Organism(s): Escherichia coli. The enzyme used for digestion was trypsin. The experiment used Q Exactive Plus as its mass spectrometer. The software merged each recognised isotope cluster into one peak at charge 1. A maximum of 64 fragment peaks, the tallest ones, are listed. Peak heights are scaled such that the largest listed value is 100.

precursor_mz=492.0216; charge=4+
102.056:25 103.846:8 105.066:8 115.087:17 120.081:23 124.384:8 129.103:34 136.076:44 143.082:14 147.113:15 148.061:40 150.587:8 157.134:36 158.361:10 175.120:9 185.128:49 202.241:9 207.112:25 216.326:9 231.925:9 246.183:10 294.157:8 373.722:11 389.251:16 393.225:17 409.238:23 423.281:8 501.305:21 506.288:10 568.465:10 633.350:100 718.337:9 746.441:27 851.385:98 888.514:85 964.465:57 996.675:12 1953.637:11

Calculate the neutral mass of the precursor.
1964.057 Da, obtained as 4 × (m/z − 1.00728).

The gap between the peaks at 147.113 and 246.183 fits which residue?
The two peaks differ by 99.070; this matches valine (V), residue mass 99.068.

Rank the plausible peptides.
1. GVHVVEDDLLAALDSGKVK - 99%

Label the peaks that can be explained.
102.056 immonium E; 115.087 internal-AA-CO; 129.103 a2; 143.082 internal-AA; 147.113 y1; 157.134 internal-LA-CO; 185.128 internal-LA; 246.183 y2; 294.157 b3; 373.722 y7++; 393.225 b4; 409.238 y8++; 501.305 y10++; 633.350 y6; 746.441 y7; 851.385 b8; 888.514 y9; 964.465 b9

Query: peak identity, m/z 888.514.
What appears at m/z 888.514 is y9, namely the last 9 residues (AALDSGKVK), charge 1+.